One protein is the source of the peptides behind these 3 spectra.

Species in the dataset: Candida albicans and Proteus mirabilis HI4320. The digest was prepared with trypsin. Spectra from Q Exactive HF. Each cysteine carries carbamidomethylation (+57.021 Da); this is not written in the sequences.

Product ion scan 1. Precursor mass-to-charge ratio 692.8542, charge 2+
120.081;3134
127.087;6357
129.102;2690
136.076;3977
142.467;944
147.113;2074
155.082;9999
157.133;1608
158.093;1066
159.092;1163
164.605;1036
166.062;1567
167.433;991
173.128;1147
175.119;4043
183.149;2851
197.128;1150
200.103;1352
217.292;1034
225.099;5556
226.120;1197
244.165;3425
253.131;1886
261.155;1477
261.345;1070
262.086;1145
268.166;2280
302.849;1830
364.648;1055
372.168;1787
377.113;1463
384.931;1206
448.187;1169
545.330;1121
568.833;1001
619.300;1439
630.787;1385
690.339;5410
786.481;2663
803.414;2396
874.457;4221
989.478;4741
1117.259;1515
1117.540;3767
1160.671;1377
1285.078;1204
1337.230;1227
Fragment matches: y1 175.119, y5 619.300, y6 690.339, y7 803.414, y8 874.457, y9 989.478, y10 1117.540, b2 155.082, b3 268.166, y1-NH3 158.093, a2 127.087, int AQ 200.103
Proposed sequence: GPLQDAIANMAQR [99%]

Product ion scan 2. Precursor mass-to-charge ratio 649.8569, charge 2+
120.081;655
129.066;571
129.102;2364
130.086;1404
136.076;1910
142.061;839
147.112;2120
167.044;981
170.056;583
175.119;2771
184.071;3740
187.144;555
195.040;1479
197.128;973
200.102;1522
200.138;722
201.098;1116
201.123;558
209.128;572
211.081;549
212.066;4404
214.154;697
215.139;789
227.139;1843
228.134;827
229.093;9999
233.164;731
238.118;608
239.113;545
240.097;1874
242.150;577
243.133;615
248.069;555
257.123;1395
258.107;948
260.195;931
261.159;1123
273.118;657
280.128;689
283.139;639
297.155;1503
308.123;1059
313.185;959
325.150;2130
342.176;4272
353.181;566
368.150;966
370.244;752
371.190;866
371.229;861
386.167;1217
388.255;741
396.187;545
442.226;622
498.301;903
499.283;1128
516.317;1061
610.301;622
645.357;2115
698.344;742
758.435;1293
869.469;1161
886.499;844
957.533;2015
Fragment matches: y1 147.112, y2 260.195, y3 388.255, y4 516.317, y5 645.357, y6 758.435, y7 886.499, y8 957.533, b2 229.093, b3 342.176, y1-H2O 129.102, y1-NH3 130.086, y3-H2O 370.244, y3-NH3 371.229, y4-H2O 498.301, y4-NH3 499.283, y7-NH3 869.469, b2-H2O 211.081, b2-NH3 212.066, b3-NH3 325.150, b4-NH3 396.187, a2 201.098, int AQ 200.102, int NL-CO 200.138, int QI-CO 214.154, int IE-CO 215.139, int NL 228.134, int EQ-H2O 240.097, int QI 242.150, int IE 243.133, int QQ 257.123, int EQ 258.107, int LAQ 313.185, int QIE-H2O 353.181, int QIE 371.190, int EQQ 386.167, int AQIE 442.226
Proposed sequence: NNLAQIEQQIK [99%]

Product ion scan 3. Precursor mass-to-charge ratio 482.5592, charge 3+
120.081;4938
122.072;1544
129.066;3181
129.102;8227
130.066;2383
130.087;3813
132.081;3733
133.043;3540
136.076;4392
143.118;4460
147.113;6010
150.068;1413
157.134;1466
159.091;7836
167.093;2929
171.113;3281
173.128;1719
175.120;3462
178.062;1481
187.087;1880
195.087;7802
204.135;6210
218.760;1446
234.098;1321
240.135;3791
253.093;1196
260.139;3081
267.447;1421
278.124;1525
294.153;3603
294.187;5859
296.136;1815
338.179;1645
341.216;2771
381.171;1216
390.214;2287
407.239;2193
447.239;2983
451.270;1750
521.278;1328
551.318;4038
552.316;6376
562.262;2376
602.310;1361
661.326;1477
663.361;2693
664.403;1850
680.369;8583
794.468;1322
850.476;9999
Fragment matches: y1 147.113, y2 204.135, y3 390.214, y4 447.239, y5 562.262, y6 661.326, y1-H2O 129.102, y1-NH3 130.087, a2 260.139, int GHT-H2O 278.124, int GHT 296.136, immonium W 159.091
Proposed sequence: TWGHTMAVDGWGK [99%]

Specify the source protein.
Carbon-nitrogen hydrolase (PMI3637, B4EX36, Proteus mirabilis).

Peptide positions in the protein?
NNLAQIEQQIK (19-29), GPLQDAIANMAQR (63-75), TWGHTMAVDGWGK (221-233).

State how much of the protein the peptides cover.
Residues covered: 37; residues in the protein: 286; coverage: 13%.